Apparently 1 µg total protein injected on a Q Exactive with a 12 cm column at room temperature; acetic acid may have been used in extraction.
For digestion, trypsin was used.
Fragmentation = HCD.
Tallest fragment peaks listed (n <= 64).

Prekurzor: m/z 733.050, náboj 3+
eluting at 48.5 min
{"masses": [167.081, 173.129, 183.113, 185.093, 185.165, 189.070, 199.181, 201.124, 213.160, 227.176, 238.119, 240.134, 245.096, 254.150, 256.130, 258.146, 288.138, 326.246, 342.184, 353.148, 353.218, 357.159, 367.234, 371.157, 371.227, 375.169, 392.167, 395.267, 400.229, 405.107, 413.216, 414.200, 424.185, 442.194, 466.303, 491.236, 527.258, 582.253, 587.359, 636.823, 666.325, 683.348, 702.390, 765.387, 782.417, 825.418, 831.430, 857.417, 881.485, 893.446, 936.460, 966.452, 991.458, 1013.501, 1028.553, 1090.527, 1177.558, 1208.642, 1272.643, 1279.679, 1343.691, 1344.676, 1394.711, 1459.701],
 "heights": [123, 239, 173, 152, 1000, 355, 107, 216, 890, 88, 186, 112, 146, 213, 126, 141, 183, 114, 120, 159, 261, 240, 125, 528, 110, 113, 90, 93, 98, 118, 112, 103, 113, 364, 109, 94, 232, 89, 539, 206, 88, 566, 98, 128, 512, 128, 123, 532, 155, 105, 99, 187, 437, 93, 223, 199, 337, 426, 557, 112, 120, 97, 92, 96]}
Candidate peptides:
  VIISAPSADAPM[+15.9949]FVVGVNHEK: highly likely
  VIISAPSADAPMYVVGVNHEK: less likely
Modified residues: oxidation on M12; Chemical formula: C98H157N25O30S; Calculated mass: 2196.1249 Da; Explained intensity: 65%; Cleavages seen: 11 of 20
Annotation for the leading candidate: 413.216: y(3); 527.258: y(4); 683.348: y(6); 782.417: y(7); 881.485: y(8); 1028.553: y(9); 1272.643: y(11); 636.823: y(11)^2; 1343.691: y(12); 857.417: y(16)^2; 936.460: y(18)^2; 213.160: b(2); 326.246: b(3); 258.146: y(2)-H2O; 666.325: y(6)-NH3; 1208.642: y(11)-CH4SO; 1279.679: y(12)-CH4SO; 1394.711: y(13)-CH4SO; 825.418: y(16)-CH4SO^2; 395.267: b(4)-H2O; 466.303: b(5)-H2O; 185.165: a(2); 167.081: internal-PS-H2O; 173.129: internal-IS-CO; 183.113: internal-IS-H2O; 185.093: internal-PS; 199.181: internal-II-CO; 201.124: internal-IS; 227.176: internal-II; 238.119: internal-SAP-H2O; 245.096: internal-PM[+15.9949]; 256.130: internal-SAP; 371.157: internal-PSAD; 392.167: internal-PM[+15.9949]F; 442.194: internal-PSADA; 491.236: internal-PM[+15.9949]FV